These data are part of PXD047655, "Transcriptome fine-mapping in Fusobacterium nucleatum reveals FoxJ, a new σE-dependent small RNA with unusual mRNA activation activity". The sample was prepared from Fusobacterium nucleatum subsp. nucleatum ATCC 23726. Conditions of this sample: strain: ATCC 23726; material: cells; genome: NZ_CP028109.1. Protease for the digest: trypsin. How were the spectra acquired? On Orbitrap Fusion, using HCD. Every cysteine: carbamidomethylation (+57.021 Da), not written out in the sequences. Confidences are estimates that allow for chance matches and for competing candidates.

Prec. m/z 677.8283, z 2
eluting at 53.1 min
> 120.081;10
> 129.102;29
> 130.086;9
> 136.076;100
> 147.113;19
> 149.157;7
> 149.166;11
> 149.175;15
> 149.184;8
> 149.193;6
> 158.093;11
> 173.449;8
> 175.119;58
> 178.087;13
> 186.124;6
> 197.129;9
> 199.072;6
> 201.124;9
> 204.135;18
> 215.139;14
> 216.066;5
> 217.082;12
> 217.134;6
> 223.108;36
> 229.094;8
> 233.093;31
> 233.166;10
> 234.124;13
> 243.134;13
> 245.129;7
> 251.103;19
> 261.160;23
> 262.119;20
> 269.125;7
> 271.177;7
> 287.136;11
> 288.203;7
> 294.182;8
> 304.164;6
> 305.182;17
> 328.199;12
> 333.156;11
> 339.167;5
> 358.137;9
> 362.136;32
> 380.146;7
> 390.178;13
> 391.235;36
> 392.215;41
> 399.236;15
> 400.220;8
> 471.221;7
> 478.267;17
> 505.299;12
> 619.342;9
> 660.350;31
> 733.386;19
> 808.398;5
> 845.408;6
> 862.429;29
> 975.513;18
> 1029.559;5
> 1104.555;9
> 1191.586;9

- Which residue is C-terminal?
  That is lysine (K).

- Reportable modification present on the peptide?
  None to report.

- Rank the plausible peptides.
  YSELENNISTGK (confidence 99%)

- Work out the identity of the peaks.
  136.076: imm Y
392.215: y4
223.108: a2
362.136: b3-H2O
233.093: b2-H2O
862.429: y8
129.102: y1-H2O
251.103: b2
733.386: y7
147.113: y1
975.513: y9
204.135: y2
305.182: y3
215.139: int. EL-CO
243.134: int. EL
505.299: y5
217.082: int. SE
130.086: y1-NH3
1191.586: y11
358.137: int. ENN
201.124: int. IS
619.342: y6
1104.555: y10
229.094: int. NN
380.146: b3
471.221: int. LENN
199.072: int. SE-H2O
845.408: y8-NH3
186.124: y2-H2O